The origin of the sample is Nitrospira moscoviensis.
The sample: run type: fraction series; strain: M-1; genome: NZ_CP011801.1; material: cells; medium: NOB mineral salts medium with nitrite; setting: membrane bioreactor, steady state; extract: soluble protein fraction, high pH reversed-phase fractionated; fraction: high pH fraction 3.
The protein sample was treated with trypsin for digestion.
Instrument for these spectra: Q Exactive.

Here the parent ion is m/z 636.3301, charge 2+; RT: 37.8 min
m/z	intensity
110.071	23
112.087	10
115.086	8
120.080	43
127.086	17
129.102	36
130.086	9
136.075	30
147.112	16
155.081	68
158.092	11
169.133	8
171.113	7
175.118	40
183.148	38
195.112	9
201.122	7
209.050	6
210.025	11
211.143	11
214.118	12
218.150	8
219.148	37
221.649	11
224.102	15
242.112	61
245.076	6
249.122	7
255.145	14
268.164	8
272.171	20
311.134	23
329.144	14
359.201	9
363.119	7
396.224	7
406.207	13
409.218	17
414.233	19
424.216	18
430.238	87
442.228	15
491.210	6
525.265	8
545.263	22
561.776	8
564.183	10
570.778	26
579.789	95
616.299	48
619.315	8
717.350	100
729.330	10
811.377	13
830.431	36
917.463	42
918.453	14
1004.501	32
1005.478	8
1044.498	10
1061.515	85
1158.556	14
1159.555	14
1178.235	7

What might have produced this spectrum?
IPGSSLTADASPR 0.99

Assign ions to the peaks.
112.087 = imm(R-NH3), 127.086 = int PG-CO, 155.081 = int PG, 158.092 = y1-NH3, 175.118 = y1, 183.148 = a2, 201.122 = int SL, 211.143 = b2, 224.102 = int PGS-H2O, 242.112 = int PGS, 255.145 = y2-NH3, 268.164 = b3, 272.171 = y2, 329.144 = int PGSS, 359.201 = y3, 414.233 = a5, 424.216 = b5-H2O, 430.238 = y4, 442.228 = b5, 545.263 = y5, 570.778 = y12-H2O^2, 579.789 = y12^2, 616.299 = y6, 717.350 = y7, 830.431 = y8, 917.463 = y9, 1004.501 = y10, 1044.498 = y11-NH3, 1061.515 = y11

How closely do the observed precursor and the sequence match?
Expected m/z 636.3331; deviation -4.8 ppm.